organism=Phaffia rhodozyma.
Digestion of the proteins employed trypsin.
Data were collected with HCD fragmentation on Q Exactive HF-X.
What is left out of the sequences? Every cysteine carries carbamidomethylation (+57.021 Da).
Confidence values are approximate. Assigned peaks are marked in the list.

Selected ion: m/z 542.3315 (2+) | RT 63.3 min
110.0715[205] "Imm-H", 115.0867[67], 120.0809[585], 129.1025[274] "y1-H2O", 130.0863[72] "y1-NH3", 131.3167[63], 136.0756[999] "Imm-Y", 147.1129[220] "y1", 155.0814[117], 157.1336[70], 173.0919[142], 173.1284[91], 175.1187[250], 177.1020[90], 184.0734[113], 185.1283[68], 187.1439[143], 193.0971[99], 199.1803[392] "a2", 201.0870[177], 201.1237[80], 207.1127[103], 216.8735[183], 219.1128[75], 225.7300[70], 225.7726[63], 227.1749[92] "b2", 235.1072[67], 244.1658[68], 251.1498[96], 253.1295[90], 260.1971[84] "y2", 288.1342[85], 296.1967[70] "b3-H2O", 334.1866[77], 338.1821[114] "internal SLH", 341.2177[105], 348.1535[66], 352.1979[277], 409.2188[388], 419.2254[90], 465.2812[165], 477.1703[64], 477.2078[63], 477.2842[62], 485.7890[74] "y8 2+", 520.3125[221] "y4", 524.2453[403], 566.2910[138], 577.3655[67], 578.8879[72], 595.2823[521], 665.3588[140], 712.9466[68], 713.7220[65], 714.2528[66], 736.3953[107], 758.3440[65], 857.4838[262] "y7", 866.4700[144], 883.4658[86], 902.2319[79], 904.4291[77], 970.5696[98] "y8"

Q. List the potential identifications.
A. ILSLHPYLK (0.99)

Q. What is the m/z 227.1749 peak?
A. You are looking at b2 at m/z 227.1749, which corresponds to the first 2 residues (IL), charge 1+.

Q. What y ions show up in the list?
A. y1, y2, y4, y7 and y8.